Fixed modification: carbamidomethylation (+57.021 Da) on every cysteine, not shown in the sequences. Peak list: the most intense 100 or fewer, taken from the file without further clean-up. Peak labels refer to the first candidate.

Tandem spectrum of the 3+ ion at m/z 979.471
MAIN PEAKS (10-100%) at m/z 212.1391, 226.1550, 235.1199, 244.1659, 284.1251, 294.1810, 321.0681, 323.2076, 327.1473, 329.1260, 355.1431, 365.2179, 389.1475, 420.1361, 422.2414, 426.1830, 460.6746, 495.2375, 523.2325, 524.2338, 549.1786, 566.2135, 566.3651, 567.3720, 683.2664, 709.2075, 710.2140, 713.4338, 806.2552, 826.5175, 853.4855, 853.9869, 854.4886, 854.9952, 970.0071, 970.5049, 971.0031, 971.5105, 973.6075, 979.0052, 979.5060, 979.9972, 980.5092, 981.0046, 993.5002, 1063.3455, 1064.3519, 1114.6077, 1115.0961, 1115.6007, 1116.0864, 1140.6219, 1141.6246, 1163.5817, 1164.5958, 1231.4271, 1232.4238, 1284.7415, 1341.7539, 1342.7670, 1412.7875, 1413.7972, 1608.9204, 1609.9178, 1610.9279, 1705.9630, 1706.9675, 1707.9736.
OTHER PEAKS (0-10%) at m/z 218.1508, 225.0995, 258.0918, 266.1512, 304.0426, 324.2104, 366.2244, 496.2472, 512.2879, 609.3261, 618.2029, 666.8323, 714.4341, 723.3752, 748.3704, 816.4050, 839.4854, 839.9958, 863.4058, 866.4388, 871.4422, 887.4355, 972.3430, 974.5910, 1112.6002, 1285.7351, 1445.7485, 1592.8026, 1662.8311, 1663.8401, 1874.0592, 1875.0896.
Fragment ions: y2 (244.1659) | y5 (566.3651) | y6 (713.4338) | y7 (826.5175) | y11 (1284.7415) | y12 (1341.7539) | y13 (1412.7875) | y15 (1608.9204) | y16 (1705.9630) | y16++ (853.4855) | y18 (1874.0592) | y21++ (1114.6077) | b2 (321.0681) | b3 (420.1361) | b4 (549.1786) | b5 (709.2075) | b6 (806.2552) | b8 (1063.3455) | b10 (1231.4271) | y2-H2O (226.1550) | int CP (258.0918) | int PAP (266.1512) | int PPV (294.1810) | int PPK (323.2076) | int CPA (329.1260) | int CPP (355.1431) | int APPV (365.2179) | int CVE (389.1475) | int PPVAG (422.2414) | int PCPA (426.1830) | int PPCPA (523.2325) | int PPK isotope (324.2104) | int APPV isotope (366.2244) | int PPCPA isotope (524.2338) | y5 isotope (567.3720) | b5 isotope (710.2140) | y6 isotope (714.4341) | y16++ isotope (853.9869) | y16++ 2nd isotope (854.4886) | y16++ 3rd isotope (854.9952) | b8 isotope (1064.3519) | b10 isotope (1232.4238) | y11 isotope (1285.7351) | y12 isotope (1342.7670) | y13 isotope (1413.7972) | y15 isotope (1609.9178) | y15 2nd isotope (1610.9279) | y16 isotope (1706.9675) | y16 2nd isotope (1707.9736)
Candidate sequences:
- CCVECPPCPAPPVAGPS(fo)VFLFPPKPK | 85%
Molecular formula: C133H202N32O35S4 | Matched intensity: 62% | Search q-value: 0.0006 | Organism: Homo sapiens | Observed mass: 2935.391 Da

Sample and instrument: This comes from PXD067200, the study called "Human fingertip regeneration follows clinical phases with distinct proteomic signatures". Source species: Homo sapiens. Wound fluid proteins separated by gel; gel regions excised, reduced, alkylated, in-gel trypsin digested; retention time peptide standards spiked; nano-LC with trap column, 90 min gradient; Q Exactive HF data-dependent acquisition, label-free. Conditions of this sample: material: wound fluid; clinical group: fingertip amputation wound; treatment: silicone finger cap. Proteolytic enzyme: trypsin. Instrument for these spectra: Q Exactive HF.